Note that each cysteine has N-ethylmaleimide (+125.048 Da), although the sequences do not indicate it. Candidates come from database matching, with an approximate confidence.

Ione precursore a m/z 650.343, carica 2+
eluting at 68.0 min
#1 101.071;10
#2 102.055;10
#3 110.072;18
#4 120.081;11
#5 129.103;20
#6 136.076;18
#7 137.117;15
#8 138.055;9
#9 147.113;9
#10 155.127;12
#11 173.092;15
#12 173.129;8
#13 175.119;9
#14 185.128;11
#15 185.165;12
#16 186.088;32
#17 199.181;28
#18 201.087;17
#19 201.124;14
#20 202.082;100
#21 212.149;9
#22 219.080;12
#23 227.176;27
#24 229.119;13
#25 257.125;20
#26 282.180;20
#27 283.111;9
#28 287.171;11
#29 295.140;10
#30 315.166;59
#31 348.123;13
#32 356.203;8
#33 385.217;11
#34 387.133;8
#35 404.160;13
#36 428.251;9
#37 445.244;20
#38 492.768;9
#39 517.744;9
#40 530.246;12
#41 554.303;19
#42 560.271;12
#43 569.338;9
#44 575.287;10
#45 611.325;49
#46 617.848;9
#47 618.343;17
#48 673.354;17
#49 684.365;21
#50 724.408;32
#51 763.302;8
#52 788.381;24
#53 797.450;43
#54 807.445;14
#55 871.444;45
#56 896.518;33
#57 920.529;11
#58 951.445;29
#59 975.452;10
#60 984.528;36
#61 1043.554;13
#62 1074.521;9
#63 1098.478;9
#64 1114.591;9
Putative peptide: ANAM[+15.9949]VIDLATEK[+8.0142] (99%)
Theoretical neutral mass: 1298.6632 Da | Share of listed intensity explained: 23% | Bonds covered: 8 of 11 | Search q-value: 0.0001 | Source protein: GH01188p (Dmel\CG5886, Q9VBL3) | Residues: 289-300 | Protein's organism: Drosophila melanogaster | Measured neutral mass: 1298.671 Da
Assignments:
#1 101.071;10 (?)
#2 102.055;10 (imm. E)
#3 110.072;18 (?)
#4 120.081;11 (?)
#5 129.103;20 (?)
#6 136.076;18 (?)
#7 137.117;15 (y1-H2O)
#8 138.055;9 (?)
#9 147.113;9 (?)
#10 155.127;12 (y1)
#11 173.092;15 (?)
#12 173.129;8 (?)
#13 175.119;9 (?)
#14 185.128;11 (?)
#15 185.165;12 (?)
#16 186.088;32 (b2)
#17 199.181;28 (?)
#18 201.087;17 (?)
#19 201.124;14 (?)
#20 202.082;100 (?)
#21 212.149;9 (?)
#22 219.080;12 (?)
#23 227.176;27 (?)
#24 229.119;13 (?)
#25 257.125;20 (b3)
#26 282.180;20 (?)
#27 283.111;9 (?)
#28 287.171;11 (?)
#29 295.140;10 (?)
#30 315.166;59 (?)
#31 348.123;13 (?)
#32 356.203;8 (?)
#33 385.217;11 (y3)
#34 387.133;8 (b4-NH3)
#35 404.160;13 (b4)
#36 428.251;9 (?)
#37 445.244;20 (?)
#38 492.768;9 (?)
#39 517.744;9 (?)
#40 530.246;12 (?)
#41 554.303;19 (?)
#42 560.271;12 (?)
#43 569.338;9 (y5)
#44 575.287;10 (?)
#45 611.325;49 (?)
#46 617.848;9 (?)
#47 618.343;17 (parent-CH4SO 2+)
#48 673.354;17 (?)
#49 684.365;21 (y6)
#50 724.408;32 (?)
#51 763.302;8 (?)
#52 788.381;24 (?)
#53 797.450;43 (y7)
#54 807.445;14 (?)
#55 871.444;45 (?)
#56 896.518;33 (y8)
#57 920.529;11 (?)
#58 951.445;29 (?)
#59 975.452;10 (?)
#60 984.528;36 (?)
#61 1043.554;13 (y9)
#62 1074.521;9 (?)
#63 1098.478;9 (?)
#64 1114.591;9 (y10)

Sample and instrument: Material from Drosophila melanogaster was analysed. Recorded for this sample: strain: S2R+; material: cells; silac mix: Hakai knockdown (heavy) vs lacZ control knockdown (light), forward. Proteolysis: trypsin. The mass spectrometer used was Q Exactive Plus, with HCD as the fragmentation method.